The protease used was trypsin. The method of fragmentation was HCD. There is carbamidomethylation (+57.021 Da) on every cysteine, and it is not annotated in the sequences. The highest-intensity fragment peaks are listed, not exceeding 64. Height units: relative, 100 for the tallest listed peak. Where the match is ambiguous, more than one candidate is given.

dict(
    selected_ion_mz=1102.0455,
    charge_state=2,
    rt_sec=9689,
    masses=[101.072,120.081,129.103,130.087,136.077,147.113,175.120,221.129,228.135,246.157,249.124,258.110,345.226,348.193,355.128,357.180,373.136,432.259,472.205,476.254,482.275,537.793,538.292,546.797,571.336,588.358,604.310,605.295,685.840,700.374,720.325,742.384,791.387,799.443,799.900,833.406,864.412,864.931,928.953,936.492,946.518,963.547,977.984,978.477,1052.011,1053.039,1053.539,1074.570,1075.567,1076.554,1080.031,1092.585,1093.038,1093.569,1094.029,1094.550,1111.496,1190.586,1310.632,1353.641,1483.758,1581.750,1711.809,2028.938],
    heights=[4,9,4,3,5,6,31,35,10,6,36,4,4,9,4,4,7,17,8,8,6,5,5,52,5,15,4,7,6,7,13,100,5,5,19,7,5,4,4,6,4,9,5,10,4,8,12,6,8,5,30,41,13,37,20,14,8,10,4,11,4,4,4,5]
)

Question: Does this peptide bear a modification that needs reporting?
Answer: None.

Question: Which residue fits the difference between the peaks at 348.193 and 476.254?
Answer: The separation is 128.061, consistent with glutamine (Q) at residue mass 128.059.

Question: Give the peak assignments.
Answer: y1 +R at 175.120; y2 +A at 246.157; y3 +V at 345.226; y4 +S at 432.259; y5 +R at 588.358; y8 +FVE at 963.547; y9 +E at 1092.585; y9 2+ at 546.797; y10 2+ +D at 604.310; y11 2+ +Y at 685.840; y12 +I at 1483.758; y12 2+ at 742.384; y13 2+ +D at 799.900; y14 2+ +E at 864.412; y16 2+ +VQ at 977.984; b2 +TF at 249.124; b3 +V at 348.193; b4 +Q at 476.254; b5 +E at 605.295; b6 +D at 720.325; b7 +I at 833.406; b9 +YD at 1111.496; y5-NH3 at 571.336; y6-NH3 at 700.374; y7-NH3 at 799.443; y8-NH3 at 946.518; y9-H2O at 1074.570; y9-NH3 at 1075.567; y9-H2O 2+ at 537.793; y10-NH3 at 1190.586; y11-NH3 at 1353.641; y13-NH3 at 1581.750; y13-NH3 2+ at 791.387; a2 at 221.129; p-H2O 2+ at 1093.038; internal-VQ at 228.135; internal-QE at 258.110; internal-QED-H2O at 355.128; internal-VQE at 357.180; internal-QED at 373.136; internal-VQED at 472.205; Imm-Q at 101.072; Imm-F at 120.081; Imm-Y at 136.077; y9-H2O 2+ 13C at 538.292

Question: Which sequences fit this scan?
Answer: TFVQEDIYDEFVERSVAR
P(correct): 0.99